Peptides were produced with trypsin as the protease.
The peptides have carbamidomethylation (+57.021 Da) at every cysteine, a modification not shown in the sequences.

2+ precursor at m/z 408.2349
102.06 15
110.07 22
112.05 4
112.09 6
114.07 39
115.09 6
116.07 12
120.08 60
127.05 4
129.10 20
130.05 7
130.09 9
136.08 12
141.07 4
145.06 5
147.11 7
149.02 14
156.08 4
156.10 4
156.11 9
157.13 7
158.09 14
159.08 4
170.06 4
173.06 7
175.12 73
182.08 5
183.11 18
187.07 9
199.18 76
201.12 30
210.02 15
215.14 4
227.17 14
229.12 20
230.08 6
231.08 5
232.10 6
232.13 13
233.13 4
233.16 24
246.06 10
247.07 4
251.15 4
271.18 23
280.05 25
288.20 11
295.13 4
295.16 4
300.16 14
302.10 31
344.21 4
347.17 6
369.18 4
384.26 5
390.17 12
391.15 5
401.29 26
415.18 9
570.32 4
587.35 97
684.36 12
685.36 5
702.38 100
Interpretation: DIADLLR
Estimated probability: 0.30
Not ruled out: DIADLIR (0.30); DLADILR (0.30)
These differ only by I and L, which have the same mass.
Labelled peaks (best match): 587.35 = y5, 175.12 = y1, 201.12 = a2, 401.29 = y3, 271.18 = y2-NH3, 229.12 = b2, 300.16 = b3, 158.09 = y1-NH3, 288.20 = y2, 415.18 = b4, 112.09 = R-NH3 immonium, 384.26 = y3-NH3, 570.32 = y5-NH3